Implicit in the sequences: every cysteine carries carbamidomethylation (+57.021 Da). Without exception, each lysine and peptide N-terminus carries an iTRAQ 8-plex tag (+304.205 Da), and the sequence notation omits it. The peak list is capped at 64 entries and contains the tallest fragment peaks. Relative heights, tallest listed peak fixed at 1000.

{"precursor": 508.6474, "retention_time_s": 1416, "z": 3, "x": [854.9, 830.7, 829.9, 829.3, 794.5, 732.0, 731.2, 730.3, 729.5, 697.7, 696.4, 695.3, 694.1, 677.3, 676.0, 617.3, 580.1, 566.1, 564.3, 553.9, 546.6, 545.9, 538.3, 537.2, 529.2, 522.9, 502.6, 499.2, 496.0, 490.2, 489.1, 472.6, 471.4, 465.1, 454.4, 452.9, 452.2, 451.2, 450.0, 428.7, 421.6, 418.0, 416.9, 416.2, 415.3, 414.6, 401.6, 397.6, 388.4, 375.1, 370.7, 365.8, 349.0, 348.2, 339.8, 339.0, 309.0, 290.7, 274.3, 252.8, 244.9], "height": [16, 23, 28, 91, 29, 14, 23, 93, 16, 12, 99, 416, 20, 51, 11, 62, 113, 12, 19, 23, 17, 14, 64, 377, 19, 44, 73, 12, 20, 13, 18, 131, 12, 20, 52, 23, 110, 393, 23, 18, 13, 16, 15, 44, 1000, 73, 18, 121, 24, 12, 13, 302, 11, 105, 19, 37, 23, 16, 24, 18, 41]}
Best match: IAQLVDEK, probability 99%
Modified residues: only the fixed ones; Precursor mass error: +1.5 ppm; Matched intensity: 79%; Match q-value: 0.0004; Source protein: Glutamine--tRNA ligase (GLN4, P13188); Neutral mass: 1522.920 Da; Order taken from the database: A2-Q3
Matched peaks:
- b5++, 415.3
- y3, 695.3
- y1, 451.2
- b7++, 537.2
- b4++, 365.8
- b6++, 472.6
- y4++, 397.6
- y2, 580.1
- y1 iso1, 452.2
- y3++, 348.2
- y3 iso1, 696.4
- b4, 730.3
- b5, 829.3
- b3, 617.3
- y5++, 454.4
- y3-H2O, 677.3
- y4, 794.5
- b4 iso1, 731.2
- y7++, 553.9

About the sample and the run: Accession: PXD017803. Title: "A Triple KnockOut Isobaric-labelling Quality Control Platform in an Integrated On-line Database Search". Species sampled: Saccharomyces cerevisiae. The sample was digested using trypsin. Precursors were fragmented using CID. Fragment m/z values are accurate only to about 0.5.